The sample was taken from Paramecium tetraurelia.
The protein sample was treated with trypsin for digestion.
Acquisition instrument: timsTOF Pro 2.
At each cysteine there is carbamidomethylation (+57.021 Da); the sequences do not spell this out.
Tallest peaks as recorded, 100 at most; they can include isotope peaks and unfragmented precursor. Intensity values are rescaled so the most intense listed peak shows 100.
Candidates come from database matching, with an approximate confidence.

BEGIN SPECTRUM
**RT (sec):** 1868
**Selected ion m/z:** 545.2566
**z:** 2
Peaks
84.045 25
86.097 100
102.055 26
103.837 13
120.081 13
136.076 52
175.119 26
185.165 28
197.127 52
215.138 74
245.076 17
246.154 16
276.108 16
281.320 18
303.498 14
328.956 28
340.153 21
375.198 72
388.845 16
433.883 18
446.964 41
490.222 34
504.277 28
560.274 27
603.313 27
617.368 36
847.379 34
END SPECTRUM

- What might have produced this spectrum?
  1. EIDELDAER (prob. 99%)

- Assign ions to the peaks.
    84.045 imm. E-H2O
  86.097 imm. L/I
  102.055 a1
  175.119 y1
  215.138 a2
  245.076 int DE
  340.153 b3-H2O
  375.198 y3
  490.222 y4
  603.313 y5
  847.379 y7